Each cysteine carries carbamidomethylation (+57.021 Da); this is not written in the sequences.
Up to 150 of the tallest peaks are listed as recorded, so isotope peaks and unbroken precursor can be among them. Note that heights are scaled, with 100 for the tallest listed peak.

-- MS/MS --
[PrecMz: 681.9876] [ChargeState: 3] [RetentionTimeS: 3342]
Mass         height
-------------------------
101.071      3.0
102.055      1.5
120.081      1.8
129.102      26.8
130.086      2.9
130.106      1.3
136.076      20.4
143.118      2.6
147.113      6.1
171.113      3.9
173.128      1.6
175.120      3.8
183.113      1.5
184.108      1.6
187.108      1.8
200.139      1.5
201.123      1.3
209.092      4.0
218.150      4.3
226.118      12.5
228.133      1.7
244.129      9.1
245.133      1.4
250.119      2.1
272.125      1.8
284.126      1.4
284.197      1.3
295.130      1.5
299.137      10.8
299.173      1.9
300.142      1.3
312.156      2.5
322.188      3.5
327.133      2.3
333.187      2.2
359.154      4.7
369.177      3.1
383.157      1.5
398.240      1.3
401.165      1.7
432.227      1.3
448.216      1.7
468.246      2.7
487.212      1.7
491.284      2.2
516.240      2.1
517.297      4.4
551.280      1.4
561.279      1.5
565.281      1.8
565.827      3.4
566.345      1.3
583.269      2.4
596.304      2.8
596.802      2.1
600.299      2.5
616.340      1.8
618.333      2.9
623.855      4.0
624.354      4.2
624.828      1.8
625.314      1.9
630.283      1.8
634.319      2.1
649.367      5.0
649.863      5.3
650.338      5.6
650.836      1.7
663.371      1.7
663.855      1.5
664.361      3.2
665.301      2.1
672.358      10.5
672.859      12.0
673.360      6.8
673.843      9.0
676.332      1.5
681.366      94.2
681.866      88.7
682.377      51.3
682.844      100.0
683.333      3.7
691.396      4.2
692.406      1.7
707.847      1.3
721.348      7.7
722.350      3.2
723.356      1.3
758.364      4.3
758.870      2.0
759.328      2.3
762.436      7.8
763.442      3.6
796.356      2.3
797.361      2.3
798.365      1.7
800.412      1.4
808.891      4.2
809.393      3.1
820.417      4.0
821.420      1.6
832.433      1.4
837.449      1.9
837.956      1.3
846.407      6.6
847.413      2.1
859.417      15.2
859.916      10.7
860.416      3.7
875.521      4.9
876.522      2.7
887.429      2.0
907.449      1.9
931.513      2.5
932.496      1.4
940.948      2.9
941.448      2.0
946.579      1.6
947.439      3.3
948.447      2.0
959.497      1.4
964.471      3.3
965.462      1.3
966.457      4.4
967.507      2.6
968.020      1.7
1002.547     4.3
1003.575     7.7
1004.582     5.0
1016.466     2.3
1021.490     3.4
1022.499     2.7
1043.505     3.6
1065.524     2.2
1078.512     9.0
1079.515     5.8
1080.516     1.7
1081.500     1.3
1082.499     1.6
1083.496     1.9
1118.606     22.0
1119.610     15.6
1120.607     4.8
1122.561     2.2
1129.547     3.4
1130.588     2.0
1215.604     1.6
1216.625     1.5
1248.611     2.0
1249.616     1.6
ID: YYTTTDGILEKENPEDR (almost certain)
PTMs: none
Molecular formula: C88H134N22O34
Monoisotopic mass: 2042.9433 Da
Share of listed intensity explained: 13%
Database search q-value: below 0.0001
Residues the ladder does not order: G7-I8, P14-D16
Fragment ions: immonium E 102.055 | immonium Y 136.076 | y1 175.120 | a2 299.137 | a2 M+1 300.142 | b2 327.133 | y4 516.240 | y9²⁺ 565.281 | b5 630.283 | b11-H2O²⁺ 634.319 | y11²⁺ 650.338 | y11²⁺ M+1 650.836 | b12²⁺ 707.847 | y13²⁺ 758.364 | y13²⁺ M+1 758.870 | y6 759.328 | y14²⁺ 808.891 | y14²⁺ M+1 809.393 | y15²⁺ 859.417 | y15²⁺ M+1 859.916 | y15²⁺ M+2 860.416 | y7 887.429 | y16²⁺ 940.948 | y16²⁺ M+1 941.448 | y8 1016.466 | y9 1129.547
Looks chimeric with: IGLGGGSVSSVDTGR, charge 2, m/z 681.35; its peaks: b2 171.113 | b3 284.197 | y3 333.187 | b5 398.240 | y4 448.216 | y7 721.348 | y8 820.417 | y9 907.449 | y10 964.471 | y11 1021.490 | y12 1078.512

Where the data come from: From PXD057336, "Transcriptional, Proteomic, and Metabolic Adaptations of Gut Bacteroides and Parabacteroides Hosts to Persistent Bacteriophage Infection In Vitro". The proteins underwent trypsin digestion. Acquired on Orbitrap Exploris 480 with HCD.